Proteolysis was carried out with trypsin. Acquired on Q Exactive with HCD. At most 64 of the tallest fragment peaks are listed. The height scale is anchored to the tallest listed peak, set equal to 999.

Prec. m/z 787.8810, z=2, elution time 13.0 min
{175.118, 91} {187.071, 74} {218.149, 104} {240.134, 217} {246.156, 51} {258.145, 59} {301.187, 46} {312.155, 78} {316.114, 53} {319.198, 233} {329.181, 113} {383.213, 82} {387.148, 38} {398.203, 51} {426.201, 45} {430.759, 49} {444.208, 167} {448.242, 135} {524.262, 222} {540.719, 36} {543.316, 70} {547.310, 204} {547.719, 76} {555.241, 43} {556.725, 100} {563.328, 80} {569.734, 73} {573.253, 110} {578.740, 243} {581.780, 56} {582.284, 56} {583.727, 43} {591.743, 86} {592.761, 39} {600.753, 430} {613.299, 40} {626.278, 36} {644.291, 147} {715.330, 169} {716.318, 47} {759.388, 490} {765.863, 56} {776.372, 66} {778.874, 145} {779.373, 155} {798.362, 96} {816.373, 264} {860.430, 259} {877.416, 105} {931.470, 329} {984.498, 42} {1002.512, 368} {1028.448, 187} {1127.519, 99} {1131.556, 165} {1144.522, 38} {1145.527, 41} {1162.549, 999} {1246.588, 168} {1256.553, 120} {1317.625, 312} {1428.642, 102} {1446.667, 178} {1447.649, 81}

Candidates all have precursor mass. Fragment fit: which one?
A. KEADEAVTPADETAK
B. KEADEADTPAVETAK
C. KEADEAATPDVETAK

Choose C, KEADEAATPDVETAK. Matches among the b and y ions: 17 for A, 19 for B and 23 for C.

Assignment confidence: 0.99
Annotated peaks: internal-AD at 187.071, y2 at 218.149, b2-H2O at 240.134, b2 at 258.145, a3 at 301.187, b3-NH3 at 312.155, internal-EAD at 316.114, y3 at 319.198, b3 at 329.181, internal-ADEA at 387.148, b4-H2O at 426.201, b4 at 444.208, y4 at 448.242, y5 at 547.310, b5-H2O at 555.241, b5 at 573.253, b6-H2O at 626.278, b6 at 644.291, b7 at 715.330, y7 at 759.388, parent-H2O++ at 778.874, parent-NH3++ at 779.373, b8-H2O at 798.362, b8 at 816.373, y8 at 860.430, y9 at 931.470, y10-H2O at 984.498, y10 at 1002.512, b10 at 1028.448, b11 at 1127.519, y11 at 1131.556, y12 at 1246.588, b12 at 1256.553, y13 at 1317.625, b14 at 1428.642, y14 at 1446.667